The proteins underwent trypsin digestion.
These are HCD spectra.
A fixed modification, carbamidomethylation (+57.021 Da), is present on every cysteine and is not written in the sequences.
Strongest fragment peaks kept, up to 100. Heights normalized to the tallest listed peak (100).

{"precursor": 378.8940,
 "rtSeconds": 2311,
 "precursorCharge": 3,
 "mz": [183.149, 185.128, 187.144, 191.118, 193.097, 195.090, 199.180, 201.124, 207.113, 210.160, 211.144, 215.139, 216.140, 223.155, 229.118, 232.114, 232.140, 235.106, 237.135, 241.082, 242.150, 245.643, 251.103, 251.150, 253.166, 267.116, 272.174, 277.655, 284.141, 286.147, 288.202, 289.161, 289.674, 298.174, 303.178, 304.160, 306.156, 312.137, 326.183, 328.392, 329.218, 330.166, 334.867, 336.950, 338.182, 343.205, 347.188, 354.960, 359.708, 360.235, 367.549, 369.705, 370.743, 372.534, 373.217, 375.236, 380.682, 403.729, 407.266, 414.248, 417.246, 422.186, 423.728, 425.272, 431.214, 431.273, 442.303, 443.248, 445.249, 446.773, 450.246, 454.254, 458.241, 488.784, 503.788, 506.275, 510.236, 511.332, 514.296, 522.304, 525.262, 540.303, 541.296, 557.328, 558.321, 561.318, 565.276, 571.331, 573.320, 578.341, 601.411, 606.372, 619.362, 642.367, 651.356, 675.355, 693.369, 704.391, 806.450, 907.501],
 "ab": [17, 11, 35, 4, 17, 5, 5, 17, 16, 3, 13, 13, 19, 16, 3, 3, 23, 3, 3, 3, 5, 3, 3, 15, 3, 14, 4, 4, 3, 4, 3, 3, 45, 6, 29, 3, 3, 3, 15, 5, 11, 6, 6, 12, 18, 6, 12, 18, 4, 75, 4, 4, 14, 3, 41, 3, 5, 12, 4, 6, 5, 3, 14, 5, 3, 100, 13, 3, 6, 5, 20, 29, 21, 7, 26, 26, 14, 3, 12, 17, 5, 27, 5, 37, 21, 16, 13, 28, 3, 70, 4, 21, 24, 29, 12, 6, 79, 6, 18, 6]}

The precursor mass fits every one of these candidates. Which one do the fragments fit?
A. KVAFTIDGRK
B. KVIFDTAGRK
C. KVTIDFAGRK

Result: C, KVTIDFAGRK.

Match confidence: 99%
Peak labels:
187.144: int TI-CO
201.124: int VT
210.160: b2-H2O
211.144: b2-NH3
215.139: int TI
216.140: y4^2
229.118: int ID
289.674: y5^2
329.218: b3
330.166: int TID
338.182: y6-H2O^2
343.205: y3-NH3
347.188: y6^2
360.235: y3
373.217: precursor-NH3^3
403.729: y7^2
414.248: y4-NH3
425.272: b4-NH3
431.273: y4
442.303: b4
445.249: y8-H2O^2
454.254: y8^2
503.788: y9^2
540.303: b5-NH3
557.328: b5
561.318: y5-NH3
578.341: y5
675.355: y6-H2O
693.369: y6
704.391: b6
806.450: y7
907.501: y8